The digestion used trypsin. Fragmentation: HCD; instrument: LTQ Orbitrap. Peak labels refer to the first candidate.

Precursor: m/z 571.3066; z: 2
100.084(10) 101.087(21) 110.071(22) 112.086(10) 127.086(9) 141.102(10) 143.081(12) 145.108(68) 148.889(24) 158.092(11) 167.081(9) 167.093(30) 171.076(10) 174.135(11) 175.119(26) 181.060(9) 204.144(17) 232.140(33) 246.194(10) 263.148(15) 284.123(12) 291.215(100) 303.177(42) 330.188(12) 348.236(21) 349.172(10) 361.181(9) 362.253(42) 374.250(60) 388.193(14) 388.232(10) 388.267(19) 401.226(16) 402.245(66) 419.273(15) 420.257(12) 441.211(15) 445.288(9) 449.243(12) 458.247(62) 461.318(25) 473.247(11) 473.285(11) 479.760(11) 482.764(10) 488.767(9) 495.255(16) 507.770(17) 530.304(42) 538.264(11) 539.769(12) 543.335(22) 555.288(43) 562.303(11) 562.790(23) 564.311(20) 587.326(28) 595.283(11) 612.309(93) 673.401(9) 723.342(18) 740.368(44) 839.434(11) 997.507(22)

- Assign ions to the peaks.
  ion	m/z
imm(R-17)	112.086
whole tag	145.108
y1-17	158.092
y1	175.119
a1	204.144
b1	232.140
internal PE[+57.0215]	284.123
b2	303.177
y2	361.181
a3	374.250
b3	402.245
y3-17	441.211
b4	530.304
y4-17	538.264
y4	555.288
precursor-18(2+)	562.303
precursor-17(2+)	562.790
b5	587.326
y5-17	595.283
y5	612.309
y6-17	723.342
y6	740.368
y7	839.434

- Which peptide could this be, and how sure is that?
  [+144.1021]-SAVQGPPE[+57.0215]R (90%)